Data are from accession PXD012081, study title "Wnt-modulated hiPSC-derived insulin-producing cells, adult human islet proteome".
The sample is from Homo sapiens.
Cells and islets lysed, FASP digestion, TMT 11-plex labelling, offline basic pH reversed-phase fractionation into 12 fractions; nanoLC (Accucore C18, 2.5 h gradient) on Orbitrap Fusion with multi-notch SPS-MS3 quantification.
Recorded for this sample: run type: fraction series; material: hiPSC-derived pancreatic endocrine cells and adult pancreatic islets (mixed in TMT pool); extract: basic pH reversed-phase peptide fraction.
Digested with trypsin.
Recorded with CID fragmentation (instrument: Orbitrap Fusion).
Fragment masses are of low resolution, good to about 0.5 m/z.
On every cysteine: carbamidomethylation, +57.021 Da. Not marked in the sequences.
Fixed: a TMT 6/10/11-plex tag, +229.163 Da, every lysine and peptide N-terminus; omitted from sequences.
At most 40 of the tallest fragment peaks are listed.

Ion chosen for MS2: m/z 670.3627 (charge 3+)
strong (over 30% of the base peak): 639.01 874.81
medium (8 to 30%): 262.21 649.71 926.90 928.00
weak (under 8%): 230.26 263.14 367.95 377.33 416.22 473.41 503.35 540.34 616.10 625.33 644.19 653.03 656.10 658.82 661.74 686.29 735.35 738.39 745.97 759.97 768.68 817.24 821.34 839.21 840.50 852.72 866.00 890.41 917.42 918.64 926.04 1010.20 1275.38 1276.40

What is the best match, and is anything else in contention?
FYVVTYTGDKDSR - 99%

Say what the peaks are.
* 874.81 = b11(2+)
* 639.01 = b3
* 262.21 = y2
* 738.39 = b4
* 839.21 = b5
* 540.34 = b2
* 1275.38 = b9
* 1276.40 = b9 13C

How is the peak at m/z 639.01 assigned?
The peak at m/z 639.01 is assigned to b3, which represents the first 3 residues (FYV), charge 1+.

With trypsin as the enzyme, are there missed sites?
1: after K10.

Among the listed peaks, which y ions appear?
y2.